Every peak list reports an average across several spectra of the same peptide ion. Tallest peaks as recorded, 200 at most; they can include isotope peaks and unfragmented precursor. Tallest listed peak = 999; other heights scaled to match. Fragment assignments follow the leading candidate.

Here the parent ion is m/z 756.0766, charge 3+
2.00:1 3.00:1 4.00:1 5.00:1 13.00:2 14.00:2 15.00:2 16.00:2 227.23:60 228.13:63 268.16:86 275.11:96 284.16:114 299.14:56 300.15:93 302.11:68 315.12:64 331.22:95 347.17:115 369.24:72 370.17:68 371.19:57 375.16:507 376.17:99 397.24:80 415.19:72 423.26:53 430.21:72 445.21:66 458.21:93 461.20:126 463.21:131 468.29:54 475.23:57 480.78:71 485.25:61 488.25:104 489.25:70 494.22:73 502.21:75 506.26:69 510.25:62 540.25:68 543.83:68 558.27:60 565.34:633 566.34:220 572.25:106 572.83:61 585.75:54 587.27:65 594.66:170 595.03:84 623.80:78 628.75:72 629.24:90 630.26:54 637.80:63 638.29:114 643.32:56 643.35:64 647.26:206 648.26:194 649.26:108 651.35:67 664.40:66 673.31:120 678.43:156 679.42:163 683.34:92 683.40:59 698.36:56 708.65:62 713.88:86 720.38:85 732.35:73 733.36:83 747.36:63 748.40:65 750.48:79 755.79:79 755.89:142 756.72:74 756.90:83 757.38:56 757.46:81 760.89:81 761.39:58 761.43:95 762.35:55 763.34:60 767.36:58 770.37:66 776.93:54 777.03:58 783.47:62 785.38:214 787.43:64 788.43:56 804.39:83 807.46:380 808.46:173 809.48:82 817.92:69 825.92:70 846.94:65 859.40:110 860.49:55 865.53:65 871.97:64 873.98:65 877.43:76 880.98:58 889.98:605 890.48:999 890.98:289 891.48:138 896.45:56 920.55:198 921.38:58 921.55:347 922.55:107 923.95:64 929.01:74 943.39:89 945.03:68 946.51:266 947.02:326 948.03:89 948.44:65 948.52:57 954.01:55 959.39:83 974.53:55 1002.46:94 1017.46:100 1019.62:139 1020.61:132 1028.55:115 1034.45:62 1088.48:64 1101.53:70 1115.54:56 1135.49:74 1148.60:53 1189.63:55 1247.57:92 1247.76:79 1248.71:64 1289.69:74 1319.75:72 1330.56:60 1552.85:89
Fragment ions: 331.22 -> y3, 468.29 -> y4, 565.34 -> y5, 678.43 -> y6, 807.46 -> y7, 920.55 -> y8, 1019.62 -> y9, 1247.76 -> y11, 1552.85 -> y14, 776.93 -> y14^2+, 889.98 -> y16^2+, 946.51 -> y17^2+, 375.16 -> b3, 488.25 -> b4, 785.38 -> b7, 948.44 -> b8, 1247.57 -> b11, 880.98 -> y16-18^2+, 767.36 -> b7-18, 347.17 -> a3, 757.38 -> a7, 300.15 -> internal-ADI, 461.20 -> internal-PEAY, 463.21 -> internal-YADI, 647.26 -> internal-PEAYAD, 489.25 -> b4 M+1, 566.34 -> y5 M+1, 808.46 -> y7 M+1, 809.48 -> y7 M+2, 890.48 -> y16^2+ M+1, 890.98 -> y16^2+ M+2, 891.48 -> y16^2+ M+3, 947.02 -> y17^2+ M+1, 1020.61 -> y9 M+1
First choice: TLC[Carbamidomethyl]LPEAYADIVLELPHALK
Confidence in the match: 99%
Elemental formula: C104H168N24O30S | Theoretical neutral mass: 2265.2079 Da | Explained intensity: 45% | Stretches of unproven order: T1-C3, P5-E6, D10-I11, A18-K20

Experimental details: Biological source: Zea mays. MS/MS fragmentation: CID.